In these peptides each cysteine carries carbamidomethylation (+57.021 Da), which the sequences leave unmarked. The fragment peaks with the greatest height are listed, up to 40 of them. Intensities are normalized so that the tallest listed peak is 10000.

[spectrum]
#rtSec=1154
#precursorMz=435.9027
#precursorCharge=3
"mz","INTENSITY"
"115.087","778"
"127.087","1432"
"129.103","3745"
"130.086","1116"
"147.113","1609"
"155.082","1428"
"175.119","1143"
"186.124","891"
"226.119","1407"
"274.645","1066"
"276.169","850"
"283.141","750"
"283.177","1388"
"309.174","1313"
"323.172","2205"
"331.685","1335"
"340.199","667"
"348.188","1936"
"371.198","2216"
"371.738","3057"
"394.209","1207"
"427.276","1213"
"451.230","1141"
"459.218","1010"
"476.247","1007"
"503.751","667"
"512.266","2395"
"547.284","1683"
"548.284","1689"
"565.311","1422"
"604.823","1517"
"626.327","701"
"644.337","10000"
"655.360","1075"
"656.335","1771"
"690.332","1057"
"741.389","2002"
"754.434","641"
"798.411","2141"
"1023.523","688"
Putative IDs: {"PGKPQGPPAQGGSK": 0.99}
Modified residues: none | Monoisotopic mass: 1304.6837 Da | Matched intensity: 79% | Organism: Homo sapiens | Precursor neutral mass: 1304.686 Da
Assignments:
y1+	147.11
y4+	348.19
y5+	476.25
y6+	547.28
y7+	644.34
y8+	741.39
y8++	371.20
y9+	798.41
y11+	1023.52
y11++	512.27
y13++	604.82
b2+	155.08
b3+	283.18
b6+	565.31
b7++	331.69
y1-H2O+	129.10
y1-NH3+	130.09
y5-NH3+	459.22
y7-H2O+	626.33
y11-NH3++	503.75
b6-NH3+	548.28
b6-NH3++	274.65
b7-NH3++	323.17
a2+	127.09
int(GK)	186.12
int(PQ)	226.12
int(PQG)	283.14
int(PPAQ)	394.21
int(PPAQG)	451.23

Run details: The sample under study is from Homo sapiens. Sample details: material: stimulated saliva; extract: LysC and trypsin digest; method: nano-LC C18 reversed phase, Q Exactive HF, top12 DDA HCD. Peptide fragmentation: HCD.